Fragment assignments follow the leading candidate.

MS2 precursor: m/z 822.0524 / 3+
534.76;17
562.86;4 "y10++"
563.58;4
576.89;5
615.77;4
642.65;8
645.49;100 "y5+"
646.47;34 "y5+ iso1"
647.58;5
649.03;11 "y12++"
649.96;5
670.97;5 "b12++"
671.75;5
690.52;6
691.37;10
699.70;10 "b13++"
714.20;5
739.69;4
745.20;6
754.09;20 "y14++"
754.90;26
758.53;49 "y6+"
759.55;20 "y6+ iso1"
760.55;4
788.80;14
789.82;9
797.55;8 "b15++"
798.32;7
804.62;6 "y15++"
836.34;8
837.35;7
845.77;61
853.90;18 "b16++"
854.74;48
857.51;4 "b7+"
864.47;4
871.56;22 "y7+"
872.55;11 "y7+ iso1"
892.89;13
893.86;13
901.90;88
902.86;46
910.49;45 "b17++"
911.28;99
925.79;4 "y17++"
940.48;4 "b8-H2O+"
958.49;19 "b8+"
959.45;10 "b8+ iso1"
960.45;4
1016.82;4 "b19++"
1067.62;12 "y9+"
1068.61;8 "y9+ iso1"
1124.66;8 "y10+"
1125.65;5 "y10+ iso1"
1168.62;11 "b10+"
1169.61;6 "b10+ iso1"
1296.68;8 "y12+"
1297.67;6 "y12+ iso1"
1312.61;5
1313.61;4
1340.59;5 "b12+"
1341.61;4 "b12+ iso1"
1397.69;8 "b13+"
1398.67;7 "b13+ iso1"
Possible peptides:
1) ADHYQQNTPIGDGPVLLPDNHY	0.99
Modifications: none; Monoisotopic mass: 2463.1455 Da; Explained intensity: 48%; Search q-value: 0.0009

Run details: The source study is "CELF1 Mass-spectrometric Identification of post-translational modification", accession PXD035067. Origin (species): Homo sapiens. Recorded for this sample: strain: MCF-10A; material: cells, GFP-CELF1 immunoprecipitate gel band; genotype: overexpression of GFP-tagged wild-type CELF1; extract: chymotrypsin digest. Enzyme: chymotrypsin. The spectra come from Orbitrap Fusion Lumos, and fragmentation was by CID. Fragment tolerance: 0.5 m/z.